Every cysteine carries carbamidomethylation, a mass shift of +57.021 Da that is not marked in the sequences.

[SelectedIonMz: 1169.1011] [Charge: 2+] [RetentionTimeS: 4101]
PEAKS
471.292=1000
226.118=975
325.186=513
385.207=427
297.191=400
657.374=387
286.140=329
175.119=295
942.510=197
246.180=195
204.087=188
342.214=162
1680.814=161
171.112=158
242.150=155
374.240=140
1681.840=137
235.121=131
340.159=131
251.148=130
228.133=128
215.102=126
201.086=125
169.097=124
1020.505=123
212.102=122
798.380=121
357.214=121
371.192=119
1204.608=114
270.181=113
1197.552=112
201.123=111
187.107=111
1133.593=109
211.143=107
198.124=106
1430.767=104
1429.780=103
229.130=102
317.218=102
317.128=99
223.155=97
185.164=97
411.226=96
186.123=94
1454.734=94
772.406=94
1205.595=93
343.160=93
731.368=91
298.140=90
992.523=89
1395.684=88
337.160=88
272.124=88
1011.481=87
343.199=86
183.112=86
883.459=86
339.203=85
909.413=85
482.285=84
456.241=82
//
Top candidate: VGLDVAEAQHLFDGLDWPGAVK
ID confidence: 99%
PTMs: none | Molecular formula: C107H161N27O32 | Precursor error: +3.2 ppm | Cleavages seen: 12 of 21 | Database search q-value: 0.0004 | Order not fixed by the main ion series: V1-L3, V5-Q9, F12-D13, G14-L15, V21-K22
Matched peaks: 246.180 -> y2+, 317.218 -> y3+, 374.240 -> y4+, 471.292 -> y5+, 657.374 -> y6+, 772.406 -> y7+, 942.510 -> y9+, 1204.608 -> y11+, 1454.734 -> y13+, 270.181 -> b3+, 385.207 -> b4+, 883.459 -> b9+, 1020.505 -> b10+, 1133.593 -> b11+, 1395.684 -> b13+, 1680.814 -> b16+, 357.214 -> y4-NH3+, 226.118 -> internal-PGA, 228.133 -> internal-GAV, 272.124 -> internal-AEA, 286.140 -> internal-GLD, 325.186 -> internal-PGAV, 337.160 -> internal-AQH, 371.192 -> internal-VAEA

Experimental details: The peptides come from proteins digested with trypsin. Fragmentation mode: HCD.